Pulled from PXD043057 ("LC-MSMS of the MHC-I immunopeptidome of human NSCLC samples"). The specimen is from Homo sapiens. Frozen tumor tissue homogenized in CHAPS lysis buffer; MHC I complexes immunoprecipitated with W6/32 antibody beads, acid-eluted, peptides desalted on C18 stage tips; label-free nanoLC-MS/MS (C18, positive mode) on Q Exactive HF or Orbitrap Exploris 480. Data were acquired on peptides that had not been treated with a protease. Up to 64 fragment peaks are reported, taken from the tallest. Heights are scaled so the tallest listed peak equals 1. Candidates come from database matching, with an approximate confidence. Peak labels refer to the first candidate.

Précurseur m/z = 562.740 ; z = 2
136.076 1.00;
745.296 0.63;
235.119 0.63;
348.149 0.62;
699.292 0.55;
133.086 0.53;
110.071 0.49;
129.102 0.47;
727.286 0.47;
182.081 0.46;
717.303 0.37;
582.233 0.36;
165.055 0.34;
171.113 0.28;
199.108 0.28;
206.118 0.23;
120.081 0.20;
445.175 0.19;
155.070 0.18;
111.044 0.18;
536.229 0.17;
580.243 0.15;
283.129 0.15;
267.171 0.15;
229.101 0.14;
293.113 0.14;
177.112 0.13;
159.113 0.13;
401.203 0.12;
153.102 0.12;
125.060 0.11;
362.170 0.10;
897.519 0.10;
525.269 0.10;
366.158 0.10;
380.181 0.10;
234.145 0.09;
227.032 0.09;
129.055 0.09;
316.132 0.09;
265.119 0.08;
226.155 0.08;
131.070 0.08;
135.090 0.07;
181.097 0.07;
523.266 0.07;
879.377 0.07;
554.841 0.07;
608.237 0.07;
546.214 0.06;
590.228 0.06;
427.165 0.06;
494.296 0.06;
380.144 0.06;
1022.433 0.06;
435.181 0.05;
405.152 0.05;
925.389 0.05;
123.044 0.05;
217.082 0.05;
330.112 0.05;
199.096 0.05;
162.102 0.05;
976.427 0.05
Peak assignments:
- Imm-H, 110.07
- Imm-Y, 136.08
- int. PT-CO, 171.11
- int. PT-H2O, 181.10
- y1, 182.08
- int. PT, 199.11
- int. SE, 217.08
- int. PM, 229.10
- b2, 235.12
- y2-H2O, 265.12
- y2, 283.13
- int. EY, 293.11
- int. PMS, 316.13
- b3-H2O, 348.15
- y3-H2O, 362.17
- b3, 366.16
- int. SEY, 380.14
- y3, 380.18
- b4-H2O, 435.18
- int. PMSE, 445.18
- b5, 582.23
- int. PMSEY, 608.24
- a6, 717.30
- b6-H2O, 727.29
- b6, 745.30
- b8-H2O, 925.39
Sequence: HPMSEYPTY
Assignment confidence: 99%
Close rivals: none in contention
Modified residues: none | Elemental formula: C51H69N11O16S | Theoretical neutral mass: 1123.4644 Da | Share of listed intensity explained: 57% | From protein: Mucin-1 (MUC1, P15941) | Species: Homo sapiens | Residues whose order the peaks leave open: H1-P2, S4-E5